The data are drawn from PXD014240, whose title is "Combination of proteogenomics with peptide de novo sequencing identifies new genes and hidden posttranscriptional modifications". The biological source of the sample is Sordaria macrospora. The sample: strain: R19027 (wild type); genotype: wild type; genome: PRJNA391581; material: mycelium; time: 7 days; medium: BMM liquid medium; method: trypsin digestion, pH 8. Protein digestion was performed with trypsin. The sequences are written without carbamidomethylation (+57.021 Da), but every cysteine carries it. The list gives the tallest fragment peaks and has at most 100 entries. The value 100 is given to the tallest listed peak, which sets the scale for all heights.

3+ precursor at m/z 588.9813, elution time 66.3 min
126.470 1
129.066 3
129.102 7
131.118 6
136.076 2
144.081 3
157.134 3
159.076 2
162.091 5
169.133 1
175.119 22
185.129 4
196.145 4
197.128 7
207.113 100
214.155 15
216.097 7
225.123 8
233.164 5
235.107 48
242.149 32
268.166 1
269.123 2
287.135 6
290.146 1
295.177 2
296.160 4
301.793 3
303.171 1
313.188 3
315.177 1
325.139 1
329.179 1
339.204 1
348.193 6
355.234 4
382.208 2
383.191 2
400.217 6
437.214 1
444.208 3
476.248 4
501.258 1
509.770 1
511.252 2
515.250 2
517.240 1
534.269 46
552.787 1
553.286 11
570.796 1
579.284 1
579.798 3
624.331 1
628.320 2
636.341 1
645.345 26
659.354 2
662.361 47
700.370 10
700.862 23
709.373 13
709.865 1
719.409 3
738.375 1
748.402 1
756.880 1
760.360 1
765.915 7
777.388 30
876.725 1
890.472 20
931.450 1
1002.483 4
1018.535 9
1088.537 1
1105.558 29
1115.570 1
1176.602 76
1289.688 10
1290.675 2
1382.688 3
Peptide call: SFIQIASQLDKPFDR
Confidence in the match: 0.99
Modifications: none | Theoretical neutral mass: 1763.9206 Da | Bond coverage: 13 of 14 | Source protein: Nucleoporin NUP188 (SMACR_02230, A0A8S8ZMT2) | Location: 1110-1124 | Protein's organism: Sordaria macrospora
Annotated peaks: 207.11: a2; 1176.60: y10; 235.11: b2; 662.36: y5; 534.27: y4; 242.15: internal-IQ; 777.39: y6; 1105.56: y9; 645.35: y11^2; 700.86: y12-NH3^2; 175.12: y1; 890.47: y7; 214.16: internal-IQ-CO; 709.37: y12^2; 553.29: y9^2; 700.37: y12-H2O^2; 1289.69: y11; 1018.54: y8; 216.10: internal-SQ; 765.92: y13^2; 348.19: b3; 400.22: internal-QIAS; 287.14: internal-ASQ; 476.25: b4; 355.23: internal-IQI; 185.13: internal-IA; 157.13: internal-IA-CO; 313.19: internal-QIA; 579.80: y10-H2O^2; 444.21: internal-SQLD; 269.12: internal-ASQ-H2O; 159.08: internal-AS; 290.15: y2; 501.26: y8-NH3^2; 1088.54: y9-NH3; 760.36: y6-NH3; 437.21: y3; 509.77: y8^2; 329.18: internal-SQL; 636.34: y11-H2O^2; 517.24: y4-NH3